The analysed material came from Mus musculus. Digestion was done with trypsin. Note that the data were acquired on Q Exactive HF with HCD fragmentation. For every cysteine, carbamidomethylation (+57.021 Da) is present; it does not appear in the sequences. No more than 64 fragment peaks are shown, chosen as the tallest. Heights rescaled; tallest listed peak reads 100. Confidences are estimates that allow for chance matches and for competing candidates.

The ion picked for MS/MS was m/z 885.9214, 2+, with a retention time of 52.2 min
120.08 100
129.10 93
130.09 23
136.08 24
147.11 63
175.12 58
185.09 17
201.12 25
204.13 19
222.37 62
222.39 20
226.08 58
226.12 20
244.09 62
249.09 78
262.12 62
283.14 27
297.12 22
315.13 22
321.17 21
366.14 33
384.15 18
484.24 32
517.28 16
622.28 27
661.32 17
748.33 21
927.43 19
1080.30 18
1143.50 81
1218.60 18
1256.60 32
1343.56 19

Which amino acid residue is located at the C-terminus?
Lysine, i.e. K.

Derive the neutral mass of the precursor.
1769.828 Da, where the mass equals 2 times (m/z − 1.00728).

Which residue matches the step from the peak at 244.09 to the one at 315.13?
Taking the difference yields 71.04, in agreement with alanine (A), residue mass 71.04.

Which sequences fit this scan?
ENASLLSESDIQYSSK (prob. 99%)

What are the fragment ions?
129.10: y1-H2O, 1143.50: y10, 147.11: y1, 244.09: b2, 226.08: b2-H2O, 484.24: y4, 1256.60: y11, 136.08: immonium Y, 130.09: y1-NH3, 315.13: b3, 297.12: b3-H2O, 321.17: y3, 927.43: y8, 384.15: b4-H2O